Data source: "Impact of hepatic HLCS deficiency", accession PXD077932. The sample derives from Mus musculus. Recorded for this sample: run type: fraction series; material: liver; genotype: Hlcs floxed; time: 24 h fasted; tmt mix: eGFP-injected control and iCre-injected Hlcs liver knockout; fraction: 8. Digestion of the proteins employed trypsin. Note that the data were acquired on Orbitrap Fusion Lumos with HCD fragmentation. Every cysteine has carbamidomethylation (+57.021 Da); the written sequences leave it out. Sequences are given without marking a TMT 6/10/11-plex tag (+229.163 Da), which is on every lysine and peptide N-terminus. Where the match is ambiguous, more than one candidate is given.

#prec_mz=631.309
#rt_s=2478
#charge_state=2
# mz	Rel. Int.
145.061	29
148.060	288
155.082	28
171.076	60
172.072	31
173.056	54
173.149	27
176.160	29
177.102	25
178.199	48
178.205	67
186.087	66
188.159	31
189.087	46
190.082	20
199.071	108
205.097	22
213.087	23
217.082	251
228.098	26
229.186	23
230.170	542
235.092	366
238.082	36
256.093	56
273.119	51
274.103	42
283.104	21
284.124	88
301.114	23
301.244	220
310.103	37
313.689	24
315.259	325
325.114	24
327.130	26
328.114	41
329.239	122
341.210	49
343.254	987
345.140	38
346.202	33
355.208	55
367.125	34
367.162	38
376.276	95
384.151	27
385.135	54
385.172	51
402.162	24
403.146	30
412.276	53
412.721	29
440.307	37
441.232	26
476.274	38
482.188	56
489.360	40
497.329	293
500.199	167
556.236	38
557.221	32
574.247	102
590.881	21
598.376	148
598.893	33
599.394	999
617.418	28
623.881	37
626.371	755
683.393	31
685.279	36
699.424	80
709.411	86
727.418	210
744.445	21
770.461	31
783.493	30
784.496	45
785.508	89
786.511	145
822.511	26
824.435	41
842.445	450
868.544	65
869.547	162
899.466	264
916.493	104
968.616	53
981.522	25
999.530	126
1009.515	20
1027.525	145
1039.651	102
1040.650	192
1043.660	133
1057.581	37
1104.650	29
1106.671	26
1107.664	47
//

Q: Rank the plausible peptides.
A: {"LPGETDGQSE": "very strong, 99%"}

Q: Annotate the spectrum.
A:
  145.061 DG-CO internal
  148.060 y1+
  155.082 PG internal
  173.056 DG internal
  186.087 GQ internal
  217.082 y2-H2O+
  230.170 cleaved tag
  235.092 y2+
  256.093 TDG-H2O internal
  273.119 GQS internal
  274.103 TDG internal
  284.124 PGE internal
  301.114 DGQ internal
  315.259 a1+
  343.254 b1+
  345.140 y3-H2O+
  385.172 PGET internal
  402.162 y4-H2O+
  403.146 y4-NH3+
  440.307 b2+
  497.329 b3+
  500.199 PGETD internal
  557.221 PGETDG internal
  598.376 a4+
  626.371 b4+
  699.424 a5+
  709.411 b5-H2O+
  727.418 b5+
  824.435 b6-H2O+
  842.445 b6+
  899.466 b7+
  999.530 a8+
  1009.515 b8-H2O+
  1027.525 b8+

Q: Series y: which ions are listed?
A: y1 and y2.

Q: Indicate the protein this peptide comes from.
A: Lysophospholipase-like protein 1 (Lyplal1, Q3UFF7), residues 230 to 239.